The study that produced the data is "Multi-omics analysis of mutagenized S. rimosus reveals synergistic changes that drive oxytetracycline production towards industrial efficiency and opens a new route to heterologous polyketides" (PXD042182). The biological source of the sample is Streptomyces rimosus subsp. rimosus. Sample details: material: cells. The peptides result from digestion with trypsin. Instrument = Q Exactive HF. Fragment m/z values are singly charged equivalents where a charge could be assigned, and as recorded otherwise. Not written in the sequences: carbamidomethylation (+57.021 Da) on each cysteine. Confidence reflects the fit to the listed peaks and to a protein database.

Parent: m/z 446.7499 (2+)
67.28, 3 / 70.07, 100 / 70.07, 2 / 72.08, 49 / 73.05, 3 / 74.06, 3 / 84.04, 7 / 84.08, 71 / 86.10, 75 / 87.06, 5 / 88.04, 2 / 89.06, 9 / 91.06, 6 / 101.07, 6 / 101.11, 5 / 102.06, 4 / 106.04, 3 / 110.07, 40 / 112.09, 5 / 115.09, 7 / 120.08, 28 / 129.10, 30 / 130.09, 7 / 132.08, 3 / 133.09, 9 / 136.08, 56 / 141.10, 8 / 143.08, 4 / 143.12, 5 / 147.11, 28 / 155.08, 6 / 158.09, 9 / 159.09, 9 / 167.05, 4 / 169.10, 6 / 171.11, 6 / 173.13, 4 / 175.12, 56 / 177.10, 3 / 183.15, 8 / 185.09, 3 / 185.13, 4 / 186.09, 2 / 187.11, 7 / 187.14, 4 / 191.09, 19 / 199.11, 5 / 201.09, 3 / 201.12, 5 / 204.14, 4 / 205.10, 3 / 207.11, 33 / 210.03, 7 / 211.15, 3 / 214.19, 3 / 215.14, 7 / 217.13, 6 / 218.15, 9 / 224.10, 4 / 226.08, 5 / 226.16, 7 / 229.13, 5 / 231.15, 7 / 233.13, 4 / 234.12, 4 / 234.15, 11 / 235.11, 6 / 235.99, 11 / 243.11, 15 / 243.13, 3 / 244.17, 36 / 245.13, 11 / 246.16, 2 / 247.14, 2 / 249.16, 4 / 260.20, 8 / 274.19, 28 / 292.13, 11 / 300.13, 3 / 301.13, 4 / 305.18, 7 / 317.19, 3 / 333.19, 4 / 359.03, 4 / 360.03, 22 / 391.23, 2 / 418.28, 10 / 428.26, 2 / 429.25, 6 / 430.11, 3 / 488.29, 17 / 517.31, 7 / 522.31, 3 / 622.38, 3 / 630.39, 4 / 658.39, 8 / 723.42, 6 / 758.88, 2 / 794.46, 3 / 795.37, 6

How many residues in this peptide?
The peptide is 8 residues long.

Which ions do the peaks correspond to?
{"147.11": "y1 +K", "244.17": "y2 +P", "488.29": "y4 +PF", "658.39": "y6 +GI", "235.11": "b2 +AY", "292.13": "b3 +G", "129.10": "y1-H2O", "130.09": "y1-NH3", "226.16": "y2-H2O", "207.11": "a2", "70.07": "P immonium", "84.08": "K-NH3 immonium", "86.10": "L/I immonium", "101.11": "K immonium", "120.08": "F immonium", "136.08": "Y immonium"}

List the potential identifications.
AYGIPFPK (prob. 0.98)

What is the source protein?
Pyrimidine monooxygenase RutA (rutA, A0ABY3YWV0), residues 118 to 125.